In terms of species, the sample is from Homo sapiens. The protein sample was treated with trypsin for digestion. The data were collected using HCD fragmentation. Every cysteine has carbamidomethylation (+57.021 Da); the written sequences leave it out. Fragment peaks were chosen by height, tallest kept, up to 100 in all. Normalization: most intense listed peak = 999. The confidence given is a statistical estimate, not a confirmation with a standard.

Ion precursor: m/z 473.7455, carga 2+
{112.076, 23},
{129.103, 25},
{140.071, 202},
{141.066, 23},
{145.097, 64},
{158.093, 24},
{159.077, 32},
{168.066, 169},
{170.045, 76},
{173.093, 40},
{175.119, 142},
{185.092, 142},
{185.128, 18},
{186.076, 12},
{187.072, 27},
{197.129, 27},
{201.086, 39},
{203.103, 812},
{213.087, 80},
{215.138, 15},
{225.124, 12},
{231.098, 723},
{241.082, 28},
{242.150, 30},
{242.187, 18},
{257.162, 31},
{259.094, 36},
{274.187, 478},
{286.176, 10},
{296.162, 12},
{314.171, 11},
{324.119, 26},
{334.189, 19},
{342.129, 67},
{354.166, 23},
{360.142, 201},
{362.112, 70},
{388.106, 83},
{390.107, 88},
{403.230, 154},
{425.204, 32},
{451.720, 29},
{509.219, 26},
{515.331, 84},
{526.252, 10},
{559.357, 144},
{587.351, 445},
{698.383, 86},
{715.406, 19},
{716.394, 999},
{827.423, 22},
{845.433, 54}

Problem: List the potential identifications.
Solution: TEELAQ[+0.9840]VR
Assignment confidence: 0.99

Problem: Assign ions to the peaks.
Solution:
ion	m/z
y1-NH3	158.093
AQ[+0.9840]-CO internal	173.093
y1	175.119
LA internal	185.128
AQ[+0.9840] internal	201.086
a2	203.103
b2-H2O	213.087
b2	231.098
EE-H2O internal	241.082
y2-NH3	257.162
EE internal	259.094
y2	274.187
ELA-H2O internal	296.162
ELA internal	314.171
b3-H2O	342.129
b3	360.142
y3	403.230
b5-H2O	526.252
y5	587.351
y6-H2O	698.383
y6	716.394
y7-H2O	827.423
y7	845.433

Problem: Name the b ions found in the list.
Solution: b2 and b3.

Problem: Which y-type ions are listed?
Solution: y1, y2, y3, y5, y6 and y7.

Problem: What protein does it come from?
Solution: KN motif and ankyrin repeat domain-containing protein 4 (KANK4, Q5T7N3), residues 360 to 367.

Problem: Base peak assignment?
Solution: The m/z 716.394 peak is y6, meaning the last 6 residues (ELAQVR), charge 1+.